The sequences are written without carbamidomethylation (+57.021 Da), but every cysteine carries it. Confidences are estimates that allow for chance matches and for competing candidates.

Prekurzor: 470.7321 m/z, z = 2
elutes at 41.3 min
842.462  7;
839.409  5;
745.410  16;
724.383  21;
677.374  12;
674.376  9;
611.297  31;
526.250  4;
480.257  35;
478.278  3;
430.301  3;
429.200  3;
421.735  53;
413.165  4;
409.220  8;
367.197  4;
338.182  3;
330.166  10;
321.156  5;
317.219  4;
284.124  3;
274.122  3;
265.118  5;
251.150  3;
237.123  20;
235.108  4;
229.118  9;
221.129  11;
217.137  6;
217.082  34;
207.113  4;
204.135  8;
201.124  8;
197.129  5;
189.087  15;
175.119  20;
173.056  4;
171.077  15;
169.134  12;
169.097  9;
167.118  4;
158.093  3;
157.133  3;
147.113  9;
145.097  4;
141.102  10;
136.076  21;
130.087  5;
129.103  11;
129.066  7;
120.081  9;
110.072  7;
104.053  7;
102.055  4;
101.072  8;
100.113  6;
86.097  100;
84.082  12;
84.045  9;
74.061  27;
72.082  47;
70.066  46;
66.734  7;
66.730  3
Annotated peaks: y1 175.119, y2 338.182, y3 409.220, y4 480.257, y5 611.297, y6 724.383, y7 839.409, b2 217.082, b3 330.166, y1-NH3 158.093, y2-NH3 321.156, a1 74.061, a2 189.087, DL-CO internal 201.124, AY-CO internal 207.113, DL internal 229.118, AY internal 235.108, MAA internal 274.122, immonium L/I 86.097, immonium M 104.053, immonium Y 136.076
Candidate sequences:
* TDLMAAYR 99%
Chemical formula: C40H65N11O13S; Error: +1.3 ppm; Intensity explained: 46%; Bonds covered: 7 of 7; Protein: TonB-dependent siderophore receptor (Pden_4373, A1BA93); Residues: 699-706
Probable second peptide in the scan: VPADELLGK [z=2] - y1 147.113, b2 197.129, y2 204.135, y3 317.219, y4 430.301, y6 674.376, y7 745.410, y8 842.462

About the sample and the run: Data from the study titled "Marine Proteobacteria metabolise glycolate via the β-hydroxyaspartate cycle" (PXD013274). Biological source: Paracoccus denitrificans PD1222. Sample details: strain: PD1222; material: cells; time: mid-exponential phase; extract: SDS lysate, tryptic peptides (SP3). Digestion of the proteins employed trypsin. What were the spectra measured on? Q Exactive.